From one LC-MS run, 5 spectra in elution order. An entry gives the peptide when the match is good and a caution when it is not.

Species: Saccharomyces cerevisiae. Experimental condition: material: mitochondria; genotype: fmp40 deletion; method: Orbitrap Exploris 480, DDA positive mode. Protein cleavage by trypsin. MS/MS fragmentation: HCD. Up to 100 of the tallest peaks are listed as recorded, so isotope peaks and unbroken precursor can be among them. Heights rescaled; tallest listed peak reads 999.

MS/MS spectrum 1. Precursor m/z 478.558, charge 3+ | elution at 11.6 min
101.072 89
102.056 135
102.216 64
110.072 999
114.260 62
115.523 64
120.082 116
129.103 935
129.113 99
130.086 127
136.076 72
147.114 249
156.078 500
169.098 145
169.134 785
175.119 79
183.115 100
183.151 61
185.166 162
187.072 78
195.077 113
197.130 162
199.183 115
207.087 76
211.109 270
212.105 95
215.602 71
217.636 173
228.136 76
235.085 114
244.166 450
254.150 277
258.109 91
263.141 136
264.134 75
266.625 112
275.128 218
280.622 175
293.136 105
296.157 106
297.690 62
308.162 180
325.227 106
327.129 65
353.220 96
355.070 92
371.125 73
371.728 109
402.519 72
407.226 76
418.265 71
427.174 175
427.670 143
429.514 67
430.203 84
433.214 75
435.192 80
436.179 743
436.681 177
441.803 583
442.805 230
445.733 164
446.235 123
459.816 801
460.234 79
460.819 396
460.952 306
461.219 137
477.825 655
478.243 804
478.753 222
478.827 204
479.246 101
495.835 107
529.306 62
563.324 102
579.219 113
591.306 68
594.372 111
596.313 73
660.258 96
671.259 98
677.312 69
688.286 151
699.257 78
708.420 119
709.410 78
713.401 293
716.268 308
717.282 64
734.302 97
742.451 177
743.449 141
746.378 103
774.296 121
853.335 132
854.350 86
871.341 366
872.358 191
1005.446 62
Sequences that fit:
1. LN(-nh3)PVGVPNDDHHH [65%]
2. something unlisted [35%]
Ion assignments: 110.072 (imm. H) | 156.078 (y1) | 183.115 (a2) | 211.109 (b2) | 215.602 (y3 2+) | 254.150 (int PVG) | 275.128 (y2-H2O) | 293.136 (y2) | 308.162 (b3) | 353.220 (int PVGV) | 407.226 (b4) | 427.174 (y7-H2O 2+) | 427.670 (y7-NH3 2+) | 430.203 (y3) | 436.179 (y7 2+) | 436.681 (y7 2+ 13C) | 563.324 (b6) | 579.219 (int PNDDH) | 660.258 (y5) | 774.296 (y6) | 853.335 (y7-H2O) | 871.341 (y7)

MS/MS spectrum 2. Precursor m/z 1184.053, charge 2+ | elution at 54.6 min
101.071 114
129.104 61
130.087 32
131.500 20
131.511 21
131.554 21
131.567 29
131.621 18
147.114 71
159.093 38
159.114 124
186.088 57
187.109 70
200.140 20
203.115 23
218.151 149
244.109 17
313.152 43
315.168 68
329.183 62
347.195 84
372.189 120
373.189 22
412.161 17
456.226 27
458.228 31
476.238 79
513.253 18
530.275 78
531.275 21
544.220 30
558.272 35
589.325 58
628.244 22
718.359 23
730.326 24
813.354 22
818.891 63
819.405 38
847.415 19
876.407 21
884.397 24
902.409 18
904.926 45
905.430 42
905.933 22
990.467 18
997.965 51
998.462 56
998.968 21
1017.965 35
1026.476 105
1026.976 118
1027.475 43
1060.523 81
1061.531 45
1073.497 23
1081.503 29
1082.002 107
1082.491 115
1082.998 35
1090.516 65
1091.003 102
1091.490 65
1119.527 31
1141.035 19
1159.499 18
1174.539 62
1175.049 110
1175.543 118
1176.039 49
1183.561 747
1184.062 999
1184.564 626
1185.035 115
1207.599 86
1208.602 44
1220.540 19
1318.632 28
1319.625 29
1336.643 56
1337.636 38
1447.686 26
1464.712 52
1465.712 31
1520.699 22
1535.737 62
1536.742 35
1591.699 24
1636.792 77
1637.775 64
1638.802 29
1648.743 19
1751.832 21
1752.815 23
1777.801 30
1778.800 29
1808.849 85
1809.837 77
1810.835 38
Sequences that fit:
1. SVQGWGDTAQEFGREELEEAK selected as M+1 [99%]
Molecular formula: C101H152N28O38 | Bonds covered: 18 of 20 | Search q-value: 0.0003 | Source protein: Mitochondrial outer membrane protein OM45 (OM45, P16547)
Ion assignments: 101.071 (imm. Q) | 129.104 (y1-H2O) | 130.087 (y1-NH3) | 147.114 (y1) | 159.093 (imm. W) | 159.114 (a2) | 186.088 (int QG) | 187.109 (b2) | 200.140 (y2-H2O) | 218.151 (y2) | 244.109 (int GW) | 315.168 (b3) | 329.183 (y3-H2O) | 347.195 (y3) | 372.189 (b4) | 373.189 (b4 13C) | 458.228 (y4-H2O) | 476.238 (y4) | 530.275 (a5) | 531.275 (a5 13C) | 558.272 (b5) | 589.325 (y5) | 718.359 (y6) | 730.326 (b7) | 813.354 (b8-H2O) | 818.891 (y14 2+) | 847.415 (y7) | 876.407 (y15 2+) | 884.397 (b9-H2O) | 902.409 (b9) | 904.926 (y16 2+) | 905.430 (y16 2+ 13C) | 905.933 (y16 2+ 13C2) | 997.965 (y17 2+) | 998.462 (y17 2+ 13C) | 998.968 (y17 2+ 13C2) | 1017.965 (y18-NH3 2+) | 1026.476 (y18 2+) | 1026.976 (y18 2+ 13C) | 1027.475 (y18 2+ 13C2) | 1060.523 (y9) | 1061.531 (y9 13C) | 1081.503 (y19-H2O 2+) | 1082.002 (y19-NH3 2+) | 1090.516 (y19 2+) | 1159.499 (b11) | 1174.539 (prec-H2O 2+) | 1175.049 (prec-NH3 2+) | 1175.543 (prec-NH3 2+ 13C) | 1176.039 (prec-NH3 2+ 13C2) | 1183.561 (prec 2+) | 1184.062 (prec 2+ 13C) | 1184.564 (prec 2+ 13C2) | 1207.599 (y10) | 1208.602 (y10 13C) | 1318.632 (y11-H2O) | 1319.625 (y11-NH3) | 1336.643 (y11) | 1337.636 (y11 13C) | 1447.686 (y12-NH3) | 1464.712 (y12) | 1465.712 (y12 13C) | 1535.737 (y13) | 1536.742 (y13 13C) | 1636.792 (y14) | 1648.743 (b15) | 1751.832 (y15) | 1777.801 (b16) | 1778.800 (b16 13C) | 1808.849 (y16) | 1809.837 (y16 13C) | 1810.835 (y16 13C2)

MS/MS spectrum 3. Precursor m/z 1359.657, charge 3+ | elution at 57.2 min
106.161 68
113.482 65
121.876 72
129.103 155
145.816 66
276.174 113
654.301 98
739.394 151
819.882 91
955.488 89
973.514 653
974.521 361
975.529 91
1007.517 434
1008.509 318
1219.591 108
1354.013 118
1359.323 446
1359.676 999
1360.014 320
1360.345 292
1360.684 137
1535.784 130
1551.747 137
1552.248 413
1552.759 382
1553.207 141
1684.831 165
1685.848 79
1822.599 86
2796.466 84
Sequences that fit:
1. AQIRPYYDPDSFNAGYSAVFKPDEGVVDPHGYTIASK selected as M+2 [35%]
2. AQIRPYYDPDSFN(deam)AGYSAVFKPDEGVVDPHGYTIASK selected as M+1 [20%]
3. something unlisted [45%]
A deamidated peptide is hard to tell from a heavier isotope of the unmodified one.
Ion assignments (first sequence): 129.103 (y1-H2O) | 276.174 (int FK) | 739.394 (y7) | 819.882 (b14 2+) | 955.488 (y9-H2O) | 973.514 (y9) | 974.521 (y9 13C) | 975.529 (y9 13C2) | 1007.517 (b8) | 1219.591 (b10) | 1551.747 (b28 2+) | 1552.248 (b28 2+ 13C) | 1552.759 (b28 2+ 13C2) | 1684.831 (y16) | 1685.848 (y16 13C)

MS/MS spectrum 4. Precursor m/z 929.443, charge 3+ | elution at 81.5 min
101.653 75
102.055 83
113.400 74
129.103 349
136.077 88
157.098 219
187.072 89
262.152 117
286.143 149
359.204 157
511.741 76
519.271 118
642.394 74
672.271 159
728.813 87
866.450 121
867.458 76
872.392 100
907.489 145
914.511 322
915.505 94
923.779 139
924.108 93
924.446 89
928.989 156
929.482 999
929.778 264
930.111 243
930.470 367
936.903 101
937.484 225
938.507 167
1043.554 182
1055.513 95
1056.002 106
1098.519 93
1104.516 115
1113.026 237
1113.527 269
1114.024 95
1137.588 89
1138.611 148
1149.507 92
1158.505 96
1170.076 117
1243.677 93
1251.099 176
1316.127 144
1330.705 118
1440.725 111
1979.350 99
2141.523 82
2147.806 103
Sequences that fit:
1. GVEYLDLEEEQLSSLEGSQGLIPSR and a calcium ion in place of two protons (+37.947 Da), position not fixed by the fragments [40%]
2. something unlisted [60%]
Ion assignments: 102.055 (imm. E) | 129.103 (a2) | 136.077 (imm. Y) | 157.098 (b2) | 187.072 (int EG) | 262.152 (y2) | 286.143 (b3) | 359.204 (y3) | 642.394 (y6) | 914.511 (y9) | 923.779 (prec-NH3 3+) | 924.108 (prec-NH3 3+ 13C) | 924.446 (prec-NH3 3+ 13C2) | 1043.554 (y10) | 1055.513 (y19 2+) | 1104.516 (y20-NH3 2+) | 1113.026 (y20 2+) | 1113.527 (y20 2+ 13C) | 1114.024 (y20 2+ 13C2) | 1243.677 (y12) | 1251.099 (y22 2+) | 1330.705 (y13)

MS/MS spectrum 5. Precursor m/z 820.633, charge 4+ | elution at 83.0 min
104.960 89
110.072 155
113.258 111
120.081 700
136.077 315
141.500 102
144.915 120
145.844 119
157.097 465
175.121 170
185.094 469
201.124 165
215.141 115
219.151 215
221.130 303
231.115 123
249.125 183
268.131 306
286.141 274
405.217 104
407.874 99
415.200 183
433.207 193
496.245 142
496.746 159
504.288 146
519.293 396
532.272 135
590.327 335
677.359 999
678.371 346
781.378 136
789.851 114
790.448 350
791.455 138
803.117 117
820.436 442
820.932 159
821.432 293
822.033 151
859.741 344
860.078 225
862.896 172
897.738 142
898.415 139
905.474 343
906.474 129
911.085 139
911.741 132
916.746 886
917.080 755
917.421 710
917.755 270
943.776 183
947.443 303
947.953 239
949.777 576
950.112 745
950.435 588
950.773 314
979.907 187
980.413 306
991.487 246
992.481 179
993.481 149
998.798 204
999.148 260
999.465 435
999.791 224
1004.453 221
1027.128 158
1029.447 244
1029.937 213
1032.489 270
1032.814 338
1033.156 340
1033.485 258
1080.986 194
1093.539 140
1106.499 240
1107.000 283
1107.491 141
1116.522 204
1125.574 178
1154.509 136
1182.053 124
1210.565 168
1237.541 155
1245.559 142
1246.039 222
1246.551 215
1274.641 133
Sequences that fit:
1. SPTFVGDLTMAHEGIVGGAEFGYDISAGSISR and a calcium ion in place of two protons (+37.947 Da), position not fixed by the fragments [40%]
2. something unlisted [60%]
Ion assignments: 110.072 (imm. H) | 120.081 (imm. F) | 136.077 (imm. Y) | 157.097 (a2) | 175.121 (y1) | 185.094 (b2) | 201.124 (int IS) | 215.141 (int LT) | 221.130 (int TF-CO) | 231.115 (int TF-H2O) | 249.125 (int TF) | 268.131 (b3-H2O) | 286.141 (b3) | 405.217 (a4) | 415.200 (b4-H2O) | 433.207 (b4) | 504.288 (a5) | 519.293 (y5) | 532.272 (b5) | 590.327 (y6) | 677.359 (y7) | 790.448 (y8) | 791.455 (y8 13C) | 897.738 (y26 3+) | 905.474 (y9) | 906.474 (y9 13C) | 916.746 (y27 3+) | 917.080 (y27 3+ 13C) | 917.421 (y27 3+ 13C2) | 917.755 (y27 3+ 13C3) | 947.443 (y19 2+) | 947.953 (y19 2+ 13C) | 949.777 (y28 3+) | 950.112 (y28 3+ 13C) | 998.798 (y29 3+) | 1004.453 (b20 2+) | 1032.489 (y30 3+) | 1106.499 (b22 2+) | 1107.000 (b22 2+ 13C) | 1125.574 (y11) | 1245.559 (b24 2+)